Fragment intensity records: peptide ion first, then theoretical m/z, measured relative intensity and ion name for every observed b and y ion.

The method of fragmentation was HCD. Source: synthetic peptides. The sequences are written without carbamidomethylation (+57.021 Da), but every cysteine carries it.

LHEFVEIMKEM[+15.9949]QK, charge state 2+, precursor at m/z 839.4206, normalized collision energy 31
147.113 / 3 = y1; 251.150 / 100 = b2; 275.171 / 4 = y2; 380.193 / 76 = b3; 527.261 / 23 = b4; 551.249 / 10 = y4; 626.330 / 17 = b5; 679.344 / 8 = y5; 714.349 / 10 = y11^2+; 755.372 / 18 = b6;
766.368 / 7 = b12^2+; 782.879 / 38 = y12^2+; 810.385 / 16 = y6; 868.456 / 14 = b7; 923.469 / 14 = y7; 1052.511 / 23 = y8; 1151.580 / 18 = y9; 1298.648 / 26 = y10; 1427.691 / 30 = y11

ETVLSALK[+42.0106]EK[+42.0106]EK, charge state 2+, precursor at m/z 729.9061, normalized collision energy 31
147.113 / 4 = y1; 231.098 / 13 = b2; 276.155 / 3 = y2; 330.166 / 21 = b3; 429.750 / 3 = y6^2+; 443.250 / 4 = b4; 446.261 / 17 = y3; 465.269 / 2 = y7^2+; 508.785 / 2 = y8^2+; 575.304 / 23 = y4;
601.319 / 2 = b6; 745.409 / 38 = y5; 858.493 / 37 = y6; 929.530 / 38 = y7; 1016.562 / 100 = y8; 1129.646 / 42 = y9; 1228.715 / 9 = y10

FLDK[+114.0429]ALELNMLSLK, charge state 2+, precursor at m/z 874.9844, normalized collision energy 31
147.113 / 14 = y1; 261.160 / 16 = b2; 347.229 / 41 = y3; 460.313 / 21 = y4; 591.353 / 23 = y5; 618.325 / 31 = b4; 687.395 / 24 = y11^2+; 689.362 / 45 = b5; 705.396 / 31 = y6; 744.908 / 32 = y12^2+;
802.446 / 25 = b6; 818.480 / 46 = y7; 947.523 / 79 = y8; 1060.607 / 98 = y9; 1131.644 / 100 = y10; 1488.809 / 21 = y12

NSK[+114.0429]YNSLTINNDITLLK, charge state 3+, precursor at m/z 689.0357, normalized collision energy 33
147.113 / 25 = y1; 187.144 / 30 = y3^2+; 202.082 / 16 = b2; 260.197 / 21 = y2; 373.281 / 14 = y3; 444.220 / 23 = b3; 474.329 / 36 = y4; 587.413 / 17 = y5; 607.283 / 14 = b4; 702.440 / 16 = y6;
721.326 / 5 = b5; 808.358 / 22 = b6; 816.483 / 34 = y7; 921.442 / 10 = b7; 930.525 / 100 = y8; 932.512 / 11 = y15^2+; 1022.490 / 12 = b8; 1043.609 / 38 = y9; 1144.657 / 38 = y10

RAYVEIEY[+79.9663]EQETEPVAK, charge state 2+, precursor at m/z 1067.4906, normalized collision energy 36
147.113 / 20 = y1; 218.150 / 71 = y2; 228.146 / 4 = b2; 317.218 / 13 = y3; 391.209 / 5 = b3; 414.271 / 100 = y4; 490.277 / 18 = b4; 552.742 / 5 = b8^2+; 617.263 / 3 = b9^2+; 619.320 / 42 = b5;
644.361 / 4 = y6; 732.404 / 27 = b6; 745.814 / 13 = b11^2+; 861.446 / 50 = b7; 1104.476 / 31 = b8; 1233.519 / 29 = b9; 1361.577 / 15 = b10; 1490.620 / 13 = b11; 1720.710 / 6 = b13

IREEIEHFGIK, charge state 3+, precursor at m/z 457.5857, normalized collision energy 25
147.113 / 29 = y1; 260.197 / 3 = y2; 264.642 / 4 = b4^2+; 270.192 / 2 = b2; 301.176 / 26 = y5^2+; 317.218 / 11 = y3; 321.184 / 1 = b5^2+; 365.698 / 5 = y6^2+; 385.706 / 2 = b6^2+; 399.235 / 2 = b3;
422.240 / 7 = y7^2+; 454.235 / 55 = b7^2+; 464.287 / 35 = y4; 527.769 / 17 = b8^2+; 528.278 / 48 = b4; 551.282 / 1 = y9^2+; 556.280 / 100 = b9^2+; 601.346 / 28 = y5; 612.822 / 43 = b10^2+; 629.333 / 3 = y10^2+;
641.362 / 25 = b5; 730.388 / 16 = y6; 770.404 / 36 = b6; 843.472 / 1 = y7; 907.463 / 6 = b7; 1111.553 / 2 = b9

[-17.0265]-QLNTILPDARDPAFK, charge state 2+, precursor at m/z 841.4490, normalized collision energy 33
147.113 / 16 = y1; 225.123 / 7 = b2; 294.181 / 28 = y2; 339.166 / 32 = b3; 365.218 / 6 = y3; 402.722 / 5 = y7^2+; 440.214 / 100 = b4; 462.271 / 63 = y4; 508.762 / 11 = y9^2+; 553.298 / 17 = b5;
565.304 / 8 = y10^2+; 577.298 / 2 = y5; 621.846 / 1 = y11^2+; 659.344 / 1 = b12^2+; 666.382 / 2 = b6; 672.370 / 1 = y12^2+; 733.399 / 2 = y6; 804.436 / 54 = y7; 919.463 / 5 = y8; 1016.516 / 87 = y9;
1105.600 / 2 = b10; 1129.600 / 38 = y10; 1220.627 / 29 = b11; 1242.684 / 7 = y11; 1343.732 / 2 = y12; 1388.717 / 5 = b13; 1535.785 / 2 = b14

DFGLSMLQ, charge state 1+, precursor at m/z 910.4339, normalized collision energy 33
147.076 / 58 = y1; 260.160 / 64 = y2; 263.103 / 38 = b2; 320.124 / 100 = b3; 391.201 / 6 = y3; 433.208 / 24 = b4; 478.233 / 5 = y4; 520.240 / 16 = b5; 648.339 / 2 = y6; 651.281 / 18 = b6;
764.365 / 5 = b7

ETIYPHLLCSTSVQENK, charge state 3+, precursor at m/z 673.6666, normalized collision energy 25
147.113 / 3 = y1; 231.098 / 10 = b2; 261.156 / 6 = y2; 344.182 / 2 = b3; 352.682 / 2 = y6^2+; 390.198 / 4 = y3; 403.206 / 3 = y7^2+; 518.257 / 12 = y4; 526.737 / 4 = y9^2+; 617.325 / 13 = y5;
704.357 / 28 = y6; 708.351 / 24 = y12^2+; 756.877 / 100 = y13^2+; 805.405 / 13 = y7; 838.409 / 51 = y14^2+; 892.437 / 18 = y8; 894.951 / 32 = y15^2+; 945.475 / 3 = y16^2+; 1052.468 / 11 = y9; 1165.552 / 7 = y10;
1278.636 / 5 = y11

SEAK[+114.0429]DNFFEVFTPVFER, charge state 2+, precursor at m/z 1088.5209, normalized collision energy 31
175.119 / 14 = y1; 217.082 / 8 = b2; 288.119 / 5 = b3; 304.162 / 6 = y2; 451.230 / 16 = y3; 530.257 / 15 = b4; 550.298 / 3 = y4; 645.284 / 14 = b5; 647.351 / 100 = y5; 748.399 / 50 = y6;
759.327 / 6 = b6; 895.467 / 70 = y7; 906.395 / 13 = b7; 944.965 / 7 = y14^2+; 980.484 / 6 = y15^2+; 994.536 / 47 = y8; 1053.464 / 8 = b8; 1123.578 / 47 = y9; 1182.506 / 7 = b9; 1270.647 / 55 = y10;
1281.575 / 7 = b10; 1417.715 / 21 = y11; 1428.643 / 4 = b11; 1529.691 / 4 = b12; 1531.758 / 19 = y12; 1646.785 / 24 = y13